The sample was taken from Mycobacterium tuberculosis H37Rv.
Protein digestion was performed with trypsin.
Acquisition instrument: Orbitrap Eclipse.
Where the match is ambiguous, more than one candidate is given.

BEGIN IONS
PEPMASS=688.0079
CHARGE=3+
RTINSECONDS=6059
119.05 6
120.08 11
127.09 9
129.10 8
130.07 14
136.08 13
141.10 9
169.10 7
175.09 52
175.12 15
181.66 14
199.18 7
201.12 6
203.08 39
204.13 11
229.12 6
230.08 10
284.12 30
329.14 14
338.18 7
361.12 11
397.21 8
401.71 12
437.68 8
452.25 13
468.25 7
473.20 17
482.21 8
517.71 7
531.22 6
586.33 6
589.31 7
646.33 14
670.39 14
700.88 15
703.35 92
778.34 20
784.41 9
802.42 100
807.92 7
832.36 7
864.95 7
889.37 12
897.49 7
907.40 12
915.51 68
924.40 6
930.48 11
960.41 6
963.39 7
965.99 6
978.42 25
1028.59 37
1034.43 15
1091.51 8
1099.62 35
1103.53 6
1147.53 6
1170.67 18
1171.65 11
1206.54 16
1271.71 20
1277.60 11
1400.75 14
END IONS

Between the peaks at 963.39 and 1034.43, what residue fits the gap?
The gap is 71.04, which matches alanine (A), residue mass 71.04.

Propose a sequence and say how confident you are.
#1 MAMNDVETAALIVGGHTFGK (prob. 99%)

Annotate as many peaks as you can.
imm. F: 120.08
y(1)-18: 129.10
a(2): 175.09
int. VE-28: 201.12
b(2): 203.08
y(2): 204.13
int. VE: 229.12
int. ND: 230.08
int. NDV: 329.14
int. MND: 361.12
y(8)(2+): 401.71
y(4): 452.25
y(5): 589.31
y(6): 646.33
y(14)(2+): 700.88
y(7): 703.35
y(8)-18: 784.41
y(8): 802.42
y(16)(2+): 807.92
y(17)(2+): 864.95
y(9)-18: 897.49
y(9): 915.51
y(18)(2+): 930.48
b(9): 963.39
y(19)(2+): 965.99
y(10): 1028.59
b(10): 1034.43
y(11): 1099.62
b(11): 1147.53
y(12): 1170.67
y(13): 1271.71
y(14): 1400.75

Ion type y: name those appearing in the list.
y2, y4, y5, y6, y7, y8, y9, y10, y11, y12, y13, y14, y16, y17, y18 and y19.